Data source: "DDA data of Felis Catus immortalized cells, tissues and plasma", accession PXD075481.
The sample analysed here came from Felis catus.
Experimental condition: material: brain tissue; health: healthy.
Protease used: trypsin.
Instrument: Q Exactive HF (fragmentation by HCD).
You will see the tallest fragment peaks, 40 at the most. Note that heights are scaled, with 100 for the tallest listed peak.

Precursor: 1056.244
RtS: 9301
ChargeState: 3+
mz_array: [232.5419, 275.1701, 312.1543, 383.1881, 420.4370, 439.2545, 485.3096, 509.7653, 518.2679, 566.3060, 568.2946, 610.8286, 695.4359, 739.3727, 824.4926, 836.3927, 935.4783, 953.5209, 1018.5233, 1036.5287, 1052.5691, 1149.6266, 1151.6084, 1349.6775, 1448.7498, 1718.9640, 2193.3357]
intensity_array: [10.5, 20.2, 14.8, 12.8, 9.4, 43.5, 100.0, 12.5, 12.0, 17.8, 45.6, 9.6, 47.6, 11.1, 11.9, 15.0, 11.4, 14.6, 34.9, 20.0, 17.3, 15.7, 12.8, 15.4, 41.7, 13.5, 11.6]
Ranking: {"VPTPPSGAEVTLAEVPLLDEVVEEPLPLAGK": "90%"}
Elemental formula: C144H236N32O47; Monoisotopic mass: 3165.7061 Da; Share of listed intensity explained: 74%; Bonds covered: 10 of 30; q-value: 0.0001; Organism: Felis catus; Stretches of unproven order: V1-V10, A13-E14, P16-V22, P25-L26, P27-L28, A29-K31
Ion assignments: 275.1701 is y3 +AGK, 485.3096 is y5 +PL, 695.4359 is y7 +PL, 824.4926 is y8 +E, 953.5209 is y9 +E, 1718.9640 is y16, 935.4783 is b10, 1036.5287 is b11 +T, 1149.6266 is b12 +L, 1349.6775 is b14 +AE, 1448.7498 is b15 +V, 1018.5233 is b11-H2O, 383.1881 is int TPPS, 439.2545 is int EVPL, 568.2946 is int PLLDE